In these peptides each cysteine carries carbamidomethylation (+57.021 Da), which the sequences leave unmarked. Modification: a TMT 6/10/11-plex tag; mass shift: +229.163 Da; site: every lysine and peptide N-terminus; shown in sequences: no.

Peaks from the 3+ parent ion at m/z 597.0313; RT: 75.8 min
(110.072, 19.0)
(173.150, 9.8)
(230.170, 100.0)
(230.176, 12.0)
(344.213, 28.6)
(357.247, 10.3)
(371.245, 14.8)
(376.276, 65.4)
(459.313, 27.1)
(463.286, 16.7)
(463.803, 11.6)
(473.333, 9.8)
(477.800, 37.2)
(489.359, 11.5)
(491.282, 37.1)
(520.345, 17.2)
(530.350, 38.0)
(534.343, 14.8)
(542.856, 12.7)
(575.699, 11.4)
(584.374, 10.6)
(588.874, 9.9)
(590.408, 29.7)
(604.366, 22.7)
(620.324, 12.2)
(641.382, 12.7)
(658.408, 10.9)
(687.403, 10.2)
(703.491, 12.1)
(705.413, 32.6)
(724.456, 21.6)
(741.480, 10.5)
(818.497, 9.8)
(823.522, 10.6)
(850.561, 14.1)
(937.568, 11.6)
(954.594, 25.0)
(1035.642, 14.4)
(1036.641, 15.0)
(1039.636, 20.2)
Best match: LRLEVNM(+15.99)QALK 45% or LRLEVNLQAM(+15.99)K 25%
More than one peptide fits the precursor and some of the fragments.
Measured neutral mass: 1788.072 Da
Peak annotations (top candidate):
- whole tag, 230.170
- b4^2, 371.245
- y1, 376.276
- b6^2, 477.800
- y2, 489.359
- parent-64^3, 575.699
- b4-17, 724.456
- b4, 741.480
- b5-17, 823.522
- b6-17, 937.568
- b6, 954.594

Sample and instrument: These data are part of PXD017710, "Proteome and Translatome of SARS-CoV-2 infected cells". In terms of species, the sample is from Homo sapiens. The sample: run type: fraction series; material: cells; fraction: 7. Peptides were generated by digestion with trypsin. For these measurements the instrument was Q Exactive HF and fragmentation was done by HCD.